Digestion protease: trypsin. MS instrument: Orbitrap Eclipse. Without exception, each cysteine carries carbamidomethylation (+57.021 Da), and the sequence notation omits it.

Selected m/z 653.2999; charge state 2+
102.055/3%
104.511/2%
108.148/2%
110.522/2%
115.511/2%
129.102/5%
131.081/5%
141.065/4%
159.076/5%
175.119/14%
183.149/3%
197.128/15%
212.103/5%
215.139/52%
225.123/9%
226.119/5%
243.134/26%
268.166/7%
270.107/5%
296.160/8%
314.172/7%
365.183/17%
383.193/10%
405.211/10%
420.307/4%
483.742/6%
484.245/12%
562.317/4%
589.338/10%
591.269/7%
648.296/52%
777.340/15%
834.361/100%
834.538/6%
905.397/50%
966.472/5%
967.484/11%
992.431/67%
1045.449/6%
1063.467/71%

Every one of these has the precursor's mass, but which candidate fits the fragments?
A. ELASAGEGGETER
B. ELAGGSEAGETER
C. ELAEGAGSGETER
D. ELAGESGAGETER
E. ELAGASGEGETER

A (ELASAGEGGETER). Tally of matched b and y ions: 11 for A, 7 for B, 7 for C, 7 for D and 8 for E.

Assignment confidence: 99%
Matched peaks: 175.119 [y1] | 405.211 [y3] | 591.269 [y5] | 648.296 [y6] | 777.340 [y7] | 834.361 [y8] | 905.397 [y9] | 992.431 [y10] | 1063.467 [y11] | 243.134 [b2] | 314.172 [b3] | 1045.449 [y11-H2O] | 225.123 [b2-H2O] | 296.160 [b3-H2O] | 383.193 [b4-H2O] | 102.055 [a1] | 215.139 [a2] | 131.081 [internal-AS-CO] | 141.065 [internal-AS-H2O] | 159.076 [internal-AS]